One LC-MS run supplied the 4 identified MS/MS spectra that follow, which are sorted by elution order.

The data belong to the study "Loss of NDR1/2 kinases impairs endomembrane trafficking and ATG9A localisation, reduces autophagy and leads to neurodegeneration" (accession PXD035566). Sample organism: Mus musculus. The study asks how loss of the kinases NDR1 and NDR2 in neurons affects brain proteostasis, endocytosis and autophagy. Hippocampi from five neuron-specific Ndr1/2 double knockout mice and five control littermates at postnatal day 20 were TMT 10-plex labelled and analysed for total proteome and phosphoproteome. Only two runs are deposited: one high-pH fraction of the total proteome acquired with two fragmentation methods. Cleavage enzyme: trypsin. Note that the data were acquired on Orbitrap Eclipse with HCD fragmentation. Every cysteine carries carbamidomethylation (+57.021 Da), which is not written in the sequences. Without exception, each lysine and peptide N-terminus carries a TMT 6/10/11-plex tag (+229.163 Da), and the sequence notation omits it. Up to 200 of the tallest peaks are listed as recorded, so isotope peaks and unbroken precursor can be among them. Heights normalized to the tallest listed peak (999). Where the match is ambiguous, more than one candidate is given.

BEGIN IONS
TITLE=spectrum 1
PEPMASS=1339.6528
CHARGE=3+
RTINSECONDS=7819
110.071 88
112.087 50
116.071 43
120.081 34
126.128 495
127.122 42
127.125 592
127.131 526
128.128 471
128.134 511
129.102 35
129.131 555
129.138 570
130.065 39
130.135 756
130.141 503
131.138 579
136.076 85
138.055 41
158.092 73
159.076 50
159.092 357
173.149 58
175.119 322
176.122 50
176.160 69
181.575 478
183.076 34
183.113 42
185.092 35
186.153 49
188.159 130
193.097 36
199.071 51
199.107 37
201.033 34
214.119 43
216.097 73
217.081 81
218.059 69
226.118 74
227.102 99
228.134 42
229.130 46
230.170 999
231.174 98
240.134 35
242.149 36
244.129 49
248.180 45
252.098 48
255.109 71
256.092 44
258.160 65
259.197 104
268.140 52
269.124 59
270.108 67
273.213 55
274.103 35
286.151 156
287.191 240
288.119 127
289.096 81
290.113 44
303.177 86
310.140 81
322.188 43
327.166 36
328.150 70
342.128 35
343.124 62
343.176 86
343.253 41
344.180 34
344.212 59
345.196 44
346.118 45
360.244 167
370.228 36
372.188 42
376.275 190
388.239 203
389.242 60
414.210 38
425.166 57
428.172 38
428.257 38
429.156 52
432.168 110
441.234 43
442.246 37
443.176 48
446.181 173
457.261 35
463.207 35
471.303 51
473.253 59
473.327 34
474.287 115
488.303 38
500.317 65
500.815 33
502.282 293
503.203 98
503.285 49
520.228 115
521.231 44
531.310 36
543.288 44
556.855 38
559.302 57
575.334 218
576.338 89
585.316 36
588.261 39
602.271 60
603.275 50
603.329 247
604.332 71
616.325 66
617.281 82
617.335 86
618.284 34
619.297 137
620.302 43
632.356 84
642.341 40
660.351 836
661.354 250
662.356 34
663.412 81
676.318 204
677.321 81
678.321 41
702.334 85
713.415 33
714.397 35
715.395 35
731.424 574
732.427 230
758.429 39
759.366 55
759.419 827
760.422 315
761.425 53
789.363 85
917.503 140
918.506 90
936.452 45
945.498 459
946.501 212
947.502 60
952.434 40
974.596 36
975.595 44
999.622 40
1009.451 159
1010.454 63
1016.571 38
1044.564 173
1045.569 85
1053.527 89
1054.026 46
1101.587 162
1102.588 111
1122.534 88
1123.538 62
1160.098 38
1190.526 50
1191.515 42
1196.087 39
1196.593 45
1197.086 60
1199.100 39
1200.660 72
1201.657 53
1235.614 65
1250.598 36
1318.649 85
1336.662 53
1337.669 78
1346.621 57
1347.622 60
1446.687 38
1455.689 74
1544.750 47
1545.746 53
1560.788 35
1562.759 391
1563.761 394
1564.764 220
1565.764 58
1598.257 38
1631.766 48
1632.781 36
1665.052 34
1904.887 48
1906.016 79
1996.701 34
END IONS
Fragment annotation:
175.12  y1 +R
303.18  y2 +Q
463.21  y3 +C
520.23  y4 +G
619.30  y5 +V
287.19  b1 +G
388.24  b2 +T
502.28  b3 +N
603.33  b4 +T
660.35  b5 +G
759.42  b6 +V
945.50  b7 +W
1044.56  b8 +V
1101.59  b9 +G
1200.66  b10 +V
1560.79  b14
158.09  y1-NH3
286.15  y2-NH3
446.18  y3-NH3
503.20  y4-NH3
602.27  y5-NH3
702.33  y6-CH4SO
789.36  y7-CH4SO
952.43  y8-CH4SO
1009.45  y9-CH4SO
1122.53  y10-CH4SO
1336.66  y12-CH4SO
1562.76  y14-CH4SO
370.23  b2-H2O
585.32  b4-H2O
642.34  b5-H2O
1235.61  b23-NH3^2
259.20  a1
360.24  a2
474.29  a3
575.33  a4
632.36  a5
731.42  a6
917.50  a7
1016.57  a8
159.08  internal TG
199.07  internal SE-H2O
199.11  internal PE-CO
216.10  internal TN
217.08  internal SE
218.06  internal GC
226.12  internal GVS-H2O
227.10  internal PE
244.13  internal GVS
256.09  internal GSE-H2O
270.11  internal SEA-H2O
274.10  internal GSE
288.12  internal SEA
289.10  internal CQ
310.14  internal PET-H2O
328.15  internal PET
342.13  internal DPE
343.18  internal GVW
344.18  internal ETL
346.12  internal GCQ
372.19  internal NTGV
441.23  internal PETL
442.25  internal GVWV
443.18  internal DPET
112.09  Imm-R-NH3
136.08  Imm-Y
159.09  Imm-W
230.17  intact tag
126.13  reporter ion
127.12  reporter ion
127.13  reporter ion
127.13  reporter ion
128.13  reporter ion
128.13  reporter ion
129.13  reporter ion
129.14  reporter ion
130.14  reporter ion
130.14  reporter ion
131.14  reporter ion
176.12  y1+i
231.17  intact tag+i
389.24  b2+i
503.29  b3+i
521.23  y4+i
576.34  a4+i
603.28  y5-NH3+i
604.33  b4+i
620.30  y5+i
661.35  b5+i
662.36  b5+2i
732.43  a6+i
760.42  b6+i
761.43  b6+2i
918.51  a7+i
946.50  b7+i
947.50  b7+2i
1010.45  y9-CH4SO+i
1045.57  b8+i
1102.59  b9+i
1123.54  y10-CH4SO+i
1201.66  b10+i
1337.67  y12-CH4SO+i
1563.76  y14-CH4SO+i
1564.76  y14-CH4SO+2i
1565.76  y14-CH4SO+3i
Likeliest peptide: GTNTGVWVGVSGSEASEALSRDPETLLGYSM(+15.99)VGCQR as its M+1 isotope [85%]; or none of these [15%]
PTMs: oxidation on M31; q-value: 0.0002

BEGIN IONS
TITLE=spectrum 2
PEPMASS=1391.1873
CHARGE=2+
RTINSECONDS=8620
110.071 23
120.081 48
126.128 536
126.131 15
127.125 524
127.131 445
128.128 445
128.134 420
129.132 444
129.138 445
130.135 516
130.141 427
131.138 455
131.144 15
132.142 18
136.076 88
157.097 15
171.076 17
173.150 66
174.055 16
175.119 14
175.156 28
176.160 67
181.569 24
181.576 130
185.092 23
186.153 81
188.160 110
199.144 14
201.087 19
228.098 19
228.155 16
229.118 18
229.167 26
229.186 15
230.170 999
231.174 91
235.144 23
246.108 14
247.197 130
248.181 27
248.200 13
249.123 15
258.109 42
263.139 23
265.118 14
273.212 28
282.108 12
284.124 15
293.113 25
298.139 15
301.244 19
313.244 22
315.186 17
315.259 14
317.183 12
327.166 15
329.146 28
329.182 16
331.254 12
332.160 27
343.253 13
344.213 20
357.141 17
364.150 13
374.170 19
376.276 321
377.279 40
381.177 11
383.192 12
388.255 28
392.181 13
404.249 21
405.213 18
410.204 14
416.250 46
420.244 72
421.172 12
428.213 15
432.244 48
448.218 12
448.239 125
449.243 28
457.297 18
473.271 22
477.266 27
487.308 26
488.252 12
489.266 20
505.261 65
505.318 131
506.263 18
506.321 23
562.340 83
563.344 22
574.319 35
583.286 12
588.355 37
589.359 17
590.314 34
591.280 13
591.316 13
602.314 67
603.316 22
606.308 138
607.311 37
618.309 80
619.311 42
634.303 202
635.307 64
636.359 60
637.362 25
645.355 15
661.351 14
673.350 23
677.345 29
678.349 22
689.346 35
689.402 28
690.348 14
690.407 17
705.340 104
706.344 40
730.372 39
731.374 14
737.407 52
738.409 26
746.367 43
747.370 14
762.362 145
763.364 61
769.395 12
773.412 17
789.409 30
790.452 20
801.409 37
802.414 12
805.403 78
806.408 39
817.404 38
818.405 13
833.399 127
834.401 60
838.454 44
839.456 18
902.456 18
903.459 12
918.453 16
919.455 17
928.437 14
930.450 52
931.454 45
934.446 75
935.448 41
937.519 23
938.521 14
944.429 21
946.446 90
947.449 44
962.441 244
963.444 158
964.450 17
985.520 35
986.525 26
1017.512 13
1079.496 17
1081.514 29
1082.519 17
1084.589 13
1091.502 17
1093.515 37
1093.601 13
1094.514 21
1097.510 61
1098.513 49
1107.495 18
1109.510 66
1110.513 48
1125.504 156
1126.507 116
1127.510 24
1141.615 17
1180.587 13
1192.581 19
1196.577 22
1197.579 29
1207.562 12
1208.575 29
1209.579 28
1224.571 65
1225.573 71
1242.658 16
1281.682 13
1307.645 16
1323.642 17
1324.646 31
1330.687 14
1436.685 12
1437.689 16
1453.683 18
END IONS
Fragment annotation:
376.28  y1 +K
505.32  y2 +E
636.36  y3 +M
737.41  y4 +T
838.45  y5 +T
985.52  y6 +F
1084.59  y7 +V
1141.62  y8 +G
1242.66  y9 +T
448.24  b1 +W(+31.99)
505.26  b2 +G
634.30  b3 +E
705.34  b4 +A
762.36  b5 +G
833.40  b6 +A
962.44  b7 +E
1125.50  b8 +Y
1224.57  b9 +V
1323.64  b10 +V
487.31  y2-H2O
944.43  b7-H2O
1107.50  b8-H2O
420.24  a1
477.27  a2
606.31  a3
677.35  a4
805.40  a6
934.45  a7
1097.51  a8
1196.58  a9
228.10  internal STG-H2O
246.11  internal STG
258.11  internal GEA
329.15  internal EAGA
364.15  internal AEY
374.17  internal EYV-H2O
392.18  internal EYV
405.21  internal TGVF
421.17  internal GAEY
449.24  internal VFTT
120.08  Imm-F
136.08  Imm-Y
230.17  intact tag
126.13  reporter ion
126.13  reporter ion
127.13  reporter ion
127.13  reporter ion
128.13  reporter ion
128.13  reporter ion
129.13  reporter ion
129.14  reporter ion
130.14  reporter ion
130.14  reporter ion
131.14  reporter ion
131.14  reporter ion
132.14  reporter ion+i
231.17  intact tag+i
377.28  y1+i
506.26  b2+i
506.32  y2+i
607.31  a3+i
635.31  b3+i
637.36  y3+i
678.35  a4+i
706.34  b4+i
738.41  y4+i
763.36  b5+i
806.41  a6+i
834.40  b6+i
839.46  y5+i
935.45  a7+i
963.44  b7+i
964.45  b7+2i
986.53  y6+i
1098.51  a8+i
1126.51  b8+i
1127.51  b8+2i
1197.58  a9+i
1225.57  b9+i
Likeliest peptide: W(+31.99)GEAGAEYVVESTGVFTTMEK [85%]; or none of these [15%]
PTMs: dioxidation on W1; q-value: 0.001

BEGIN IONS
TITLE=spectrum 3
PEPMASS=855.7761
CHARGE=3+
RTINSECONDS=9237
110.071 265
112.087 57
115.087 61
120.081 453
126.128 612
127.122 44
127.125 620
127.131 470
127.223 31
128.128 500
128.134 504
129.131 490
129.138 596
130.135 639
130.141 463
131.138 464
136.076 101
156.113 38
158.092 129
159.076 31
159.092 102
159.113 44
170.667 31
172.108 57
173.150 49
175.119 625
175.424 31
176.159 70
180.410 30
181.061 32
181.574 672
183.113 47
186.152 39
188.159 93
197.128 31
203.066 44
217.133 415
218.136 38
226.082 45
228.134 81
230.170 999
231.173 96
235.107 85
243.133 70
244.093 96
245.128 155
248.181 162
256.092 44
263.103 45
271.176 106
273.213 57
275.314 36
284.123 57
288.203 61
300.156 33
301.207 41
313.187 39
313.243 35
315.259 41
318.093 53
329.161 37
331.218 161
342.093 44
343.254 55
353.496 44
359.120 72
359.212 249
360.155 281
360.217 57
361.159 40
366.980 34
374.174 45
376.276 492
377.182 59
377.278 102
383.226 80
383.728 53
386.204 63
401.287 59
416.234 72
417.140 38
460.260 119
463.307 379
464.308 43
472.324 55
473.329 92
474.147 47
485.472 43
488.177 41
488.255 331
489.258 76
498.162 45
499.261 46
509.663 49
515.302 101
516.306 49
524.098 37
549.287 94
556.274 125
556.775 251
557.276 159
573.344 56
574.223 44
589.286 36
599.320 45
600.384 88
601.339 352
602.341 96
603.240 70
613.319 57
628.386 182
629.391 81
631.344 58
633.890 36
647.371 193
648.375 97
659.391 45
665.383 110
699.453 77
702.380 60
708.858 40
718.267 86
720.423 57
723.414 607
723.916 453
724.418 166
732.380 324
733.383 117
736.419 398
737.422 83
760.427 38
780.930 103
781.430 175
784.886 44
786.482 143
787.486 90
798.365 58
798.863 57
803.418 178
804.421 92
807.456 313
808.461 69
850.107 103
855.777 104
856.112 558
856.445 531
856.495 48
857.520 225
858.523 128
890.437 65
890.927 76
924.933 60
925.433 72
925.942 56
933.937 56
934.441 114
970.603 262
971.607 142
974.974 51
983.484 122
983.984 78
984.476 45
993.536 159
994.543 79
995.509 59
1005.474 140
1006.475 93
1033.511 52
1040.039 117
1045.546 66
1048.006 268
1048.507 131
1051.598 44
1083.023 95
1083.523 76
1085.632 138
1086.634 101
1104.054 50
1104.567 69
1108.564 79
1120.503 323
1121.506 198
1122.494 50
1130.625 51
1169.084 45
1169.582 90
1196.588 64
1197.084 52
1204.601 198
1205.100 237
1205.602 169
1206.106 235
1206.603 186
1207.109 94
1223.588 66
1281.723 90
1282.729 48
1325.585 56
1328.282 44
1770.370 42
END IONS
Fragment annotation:
175.12  y1 +R
288.20  y2 +L
401.29  y3 +L
472.32  y4 +A
600.38  y5 +Q
699.45  y6 +V
786.48  y7 +S
857.52  y8 +A
970.60  y9 +L
1085.63  y10 +D
723.41  y13^2 +FGR
780.93  y14^2 +D
1104.05  y20^2
359.21  b1 +E
488.26  b2 +Q(+0.98)
601.34  b3 +L
732.38  b4 +M
803.42  b5 +A
1005.47  b7 +SD
1120.50  b8 +D
798.37  b12^2
933.94  b15^2 +LAS
983.48  b16^2 +V
1083.02  b18^2 +QA
158.09  y1-NH3
271.18  y2-NH3
1281.72  y12-NH3
924.93  b15-H2O^2
331.22  a1
460.26  a2
573.34  a3
850.11  parent-NH3^3
855.78  parent^3
300.16  internal DLA
313.19  internal QAL
318.09  internal SDD
374.17  internal Q(+0.98)LM
386.20  internal ASVQ
112.09  Imm-R-NH3
120.08  Imm-F
230.17  intact tag
126.13  reporter ion
127.12  reporter ion
127.13  reporter ion
127.13  reporter ion
128.13  reporter ion
128.13  reporter ion
129.13  reporter ion
129.14  reporter ion
130.14  reporter ion
130.14  reporter ion
131.14  reporter ion
231.17  intact tag+i
360.22  b1+i
489.26  b2+i
602.34  b3+i
723.92  y13^2+i
724.42  y13^2+2i
733.38  b4+i
781.43  y14^2+i
787.49  y7+i
798.86  b12^2+i
804.42  b5+i
858.52  y8+i
925.43  b15-H2O^2+i
925.94  b15-H2O^2+2i
934.44  b15^2+i
971.61  y9+i
983.98  b16^2+i
1006.48  b7+i
1083.52  b18^2+i
1086.63  y10+i
1121.51  b8+i
1282.73  y12-NH3+i
Likeliest peptide: EQ(+0.98)LMASDDFGRDLASVQALLR [99%]
PTMs: deamidation on Q2; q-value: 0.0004

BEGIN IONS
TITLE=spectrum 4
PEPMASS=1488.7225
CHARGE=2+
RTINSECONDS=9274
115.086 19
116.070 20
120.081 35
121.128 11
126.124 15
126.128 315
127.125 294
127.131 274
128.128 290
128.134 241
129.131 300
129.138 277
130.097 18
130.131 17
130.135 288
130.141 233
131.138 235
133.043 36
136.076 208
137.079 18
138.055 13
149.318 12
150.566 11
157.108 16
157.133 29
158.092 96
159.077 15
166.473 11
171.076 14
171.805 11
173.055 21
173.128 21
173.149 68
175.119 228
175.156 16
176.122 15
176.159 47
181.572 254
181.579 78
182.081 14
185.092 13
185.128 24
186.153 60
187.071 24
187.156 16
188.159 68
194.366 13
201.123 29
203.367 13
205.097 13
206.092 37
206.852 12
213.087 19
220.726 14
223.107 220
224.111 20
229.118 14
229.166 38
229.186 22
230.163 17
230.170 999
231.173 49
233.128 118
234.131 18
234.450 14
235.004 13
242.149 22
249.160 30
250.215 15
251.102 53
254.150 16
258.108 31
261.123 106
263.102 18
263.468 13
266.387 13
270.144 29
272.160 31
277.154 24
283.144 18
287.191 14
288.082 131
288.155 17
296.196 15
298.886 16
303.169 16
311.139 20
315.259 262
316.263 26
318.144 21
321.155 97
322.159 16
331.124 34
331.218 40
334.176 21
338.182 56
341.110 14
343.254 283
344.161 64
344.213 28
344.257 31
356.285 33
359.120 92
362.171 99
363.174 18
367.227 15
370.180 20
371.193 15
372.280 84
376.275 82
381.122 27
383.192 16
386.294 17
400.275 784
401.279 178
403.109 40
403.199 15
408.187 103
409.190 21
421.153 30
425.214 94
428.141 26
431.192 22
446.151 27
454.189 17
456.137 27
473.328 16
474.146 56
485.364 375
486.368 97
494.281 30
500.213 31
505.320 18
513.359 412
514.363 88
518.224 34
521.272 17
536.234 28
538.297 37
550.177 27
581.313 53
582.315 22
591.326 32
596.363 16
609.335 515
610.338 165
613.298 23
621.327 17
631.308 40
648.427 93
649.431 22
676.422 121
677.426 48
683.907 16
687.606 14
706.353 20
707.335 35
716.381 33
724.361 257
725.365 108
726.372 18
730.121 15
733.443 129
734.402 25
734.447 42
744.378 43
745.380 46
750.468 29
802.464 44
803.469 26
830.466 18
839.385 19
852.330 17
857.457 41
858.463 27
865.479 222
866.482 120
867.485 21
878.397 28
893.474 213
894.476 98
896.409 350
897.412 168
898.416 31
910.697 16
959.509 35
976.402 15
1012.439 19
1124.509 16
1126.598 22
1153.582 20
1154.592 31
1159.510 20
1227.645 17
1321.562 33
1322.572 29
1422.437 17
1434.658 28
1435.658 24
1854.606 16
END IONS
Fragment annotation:
175.12  y1 +R
338.18  y2 +Y
425.21  y3 +S
538.30  y4 +I
609.34  y5 +A
724.36  y6 +D
839.39  y7 +D
896.41  y8 +G
1321.56  y11 +YFD
1434.66  y12 +L
343.25  b1 +L
400.28  b2 +G
513.36  b3 +I
676.42  b4 +Y
733.44  b5 +G
893.47  b6 +C
1153.58  b8 +PY
157.11  y1-H2O
158.09  y1-NH3
321.16  y2-NH3
408.19  y3-NH3
521.27  y4-NH3
591.33  y5-H2O
706.35  y6-H2O
707.34  y6-NH3
878.40  y8-H2O
315.26  a1
372.28  a2
485.36  a3
648.43  a4
865.48  a6
157.13  internal AI-CO
159.08  internal DA-CO
173.06  internal DG
173.13  internal SI-CO
185.13  internal AI
187.07  internal DA
201.12  internal SI
223.11  internal SY-CO
233.13  internal PY-CO
249.16  internal IY-CO
251.10  internal SY
254.15  internal AIS-H2O
261.12  internal PY
263.10  internal FD
270.14  internal SSI-H2O
272.16  internal AIS
277.15  internal IY
283.14  internal YF-CO
288.08  internal DGD
288.16  internal SSI
311.14  internal YF
334.18  internal GIY
344.16  internal PYT-H2O
359.12  internal GDDA
362.17  internal PYT
381.12  internal YGC
403.11  internal DGDD
421.15  internal CPY
536.23  internal PYTSS
120.08  Imm-F
133.04  Imm-C(cam)
136.08  Imm-Y
230.17  intact tag
126.12  reporter ion
126.13  reporter ion
127.13  reporter ion
127.13  reporter ion
128.13  reporter ion
128.13  reporter ion
129.13  reporter ion
129.14  reporter ion
130.13  reporter ion
130.14  reporter ion
130.14  reporter ion
131.14  reporter ion
137.08  Imm-Y+i
176.12  y1+i
224.11  internal SY-CO+i
231.17  intact tag+i
234.13  internal PY-CO+i
316.26  a1+i
322.16  y2-NH3+i
344.26  b1+i
363.17  internal PYT+i
401.28  b2+i
409.19  y3-NH3+i
486.37  a3+i
514.36  b3+i
610.34  y5+i
649.43  a4+i
677.43  b4+i
725.37  y6+i
726.37  y6+2i
734.45  b5+i
866.48  a6+i
867.49  a6+2i
894.48  b6+i
897.41  y8+i
898.42  y8+2i
1154.59  b8+i
1322.57  y11+i
1435.66  y12+i
Likeliest peptide: LGIYGCPYTSSILYFDGDDAISYR as its M+1 isotope [99%]
PTMs: only the fixed ones; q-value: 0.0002